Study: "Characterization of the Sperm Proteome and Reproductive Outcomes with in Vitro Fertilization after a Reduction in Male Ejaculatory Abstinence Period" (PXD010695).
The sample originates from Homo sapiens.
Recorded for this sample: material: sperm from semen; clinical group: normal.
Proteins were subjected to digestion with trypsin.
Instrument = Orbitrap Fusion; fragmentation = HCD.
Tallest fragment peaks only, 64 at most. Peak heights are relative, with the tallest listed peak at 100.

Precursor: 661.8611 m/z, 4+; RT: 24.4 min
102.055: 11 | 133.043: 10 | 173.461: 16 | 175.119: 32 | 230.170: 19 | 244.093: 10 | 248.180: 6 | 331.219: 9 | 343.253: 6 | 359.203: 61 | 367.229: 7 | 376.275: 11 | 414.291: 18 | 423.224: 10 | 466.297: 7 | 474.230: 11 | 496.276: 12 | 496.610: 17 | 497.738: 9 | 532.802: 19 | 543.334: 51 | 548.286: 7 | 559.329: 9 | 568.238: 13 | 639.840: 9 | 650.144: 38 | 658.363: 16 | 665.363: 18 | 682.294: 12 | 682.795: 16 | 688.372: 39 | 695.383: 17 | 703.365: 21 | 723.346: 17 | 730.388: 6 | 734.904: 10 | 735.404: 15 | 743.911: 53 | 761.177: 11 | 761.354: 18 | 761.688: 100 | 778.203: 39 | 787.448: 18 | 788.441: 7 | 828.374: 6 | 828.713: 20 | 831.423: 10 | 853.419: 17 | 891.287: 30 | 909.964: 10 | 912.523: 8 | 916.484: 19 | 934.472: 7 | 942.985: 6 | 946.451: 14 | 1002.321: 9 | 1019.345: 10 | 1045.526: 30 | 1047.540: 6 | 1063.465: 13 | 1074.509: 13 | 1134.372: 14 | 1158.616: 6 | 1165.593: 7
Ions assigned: {"175.12": "y1", "532.80": "y9++", "695.38": "y12++", "743.91": "y13++", "496.28": "y13+++", "331.22": "b1", "559.33": "b3", "688.37": "b4", "787.45": "b5", "916.48": "b6", "1045.53": "b7", "1158.62": "b8", "734.90": "y13-H2O++", "735.40": "y13-NH3++", "423.22": "internal-PPID", "102.06": "Imm-E", "230.17": "tag ion", "496.61": "y13+++ isotope"}
Possible sequences: {"[TMT6plex]-TEVEVEELPPIDHGIPITDRR": "high, 99%"}
PTMs: a TMT 6/10/11-plex tag on the N-terminus; Chemical formula: C113[13C]4H191N30[15N]O38; Calculated monoisotopic mass: 2643.4071 Da; Share of listed intensity explained: 31%; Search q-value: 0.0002; Organism: Homo sapiens; Neutral mass: 2643.415 Da; Residues whose order the peaks leave open: E2-V3, P10-D12, H13-R20